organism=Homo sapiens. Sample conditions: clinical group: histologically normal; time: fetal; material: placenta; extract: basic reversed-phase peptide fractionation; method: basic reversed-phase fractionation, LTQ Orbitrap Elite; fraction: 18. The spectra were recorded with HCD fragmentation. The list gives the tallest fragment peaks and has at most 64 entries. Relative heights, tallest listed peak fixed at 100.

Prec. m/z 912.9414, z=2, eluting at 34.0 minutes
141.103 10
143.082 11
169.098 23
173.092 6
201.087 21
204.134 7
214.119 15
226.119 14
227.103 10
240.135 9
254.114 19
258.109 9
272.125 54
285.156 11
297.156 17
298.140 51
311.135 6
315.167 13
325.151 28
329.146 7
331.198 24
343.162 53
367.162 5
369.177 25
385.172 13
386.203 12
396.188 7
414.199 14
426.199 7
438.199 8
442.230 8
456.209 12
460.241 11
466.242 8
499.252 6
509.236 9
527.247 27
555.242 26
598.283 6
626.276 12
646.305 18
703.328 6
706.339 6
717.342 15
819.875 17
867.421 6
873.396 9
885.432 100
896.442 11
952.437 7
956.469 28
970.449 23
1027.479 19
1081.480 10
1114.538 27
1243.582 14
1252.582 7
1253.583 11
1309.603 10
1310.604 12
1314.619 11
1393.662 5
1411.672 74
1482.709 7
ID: EAAAAPAESAAPAAGEEPSK (90%)
Mods: none
Molecular formula: C76H121N21O31
Intensity explained: 79%
Bonds covered: 13 of 19
Fragment matches: 331.198 [y3], 460.241 [y4], 646.305 [y6], 717.342 [y7], 885.432 [y9], 956.469 [y10], 1114.538 [y12], 1243.582 [y13], 1314.619 [y14], 1411.672 [y15], 706.339 [y15²⁺], 1482.709 [y16], 201.087 [b2], 272.125 [b3], 343.162 [b4], 414.199 [b5], 442.230 [y4-H2O], 867.421 [y9-H2O], 1393.662 [y15-H2O], 254.114 [b3-H2O], 325.151 [b4-H2O], 396.188 [b5-H2O], 173.092 [a2], 315.167 [a4], 386.203 [a5], 141.103 [int. AP-CO], 143.082 [int. AA], 169.098 [int. AP], 214.119 [int. AAA], 227.103 [int. EP], 240.135 [int. AAP], 258.109 [int. AGE], 285.156 [int. AAAA], 297.156 [int. PAAG], 298.140 [int. PAE], 329.146 [int. AAGE], 369.177 [int. APAE], 385.172 [int. PAES], 426.199 [int. PAAGE], 456.209 [int. PAESA], 527.247 [int. PAESAA], 555.242 [int. PAAGEE]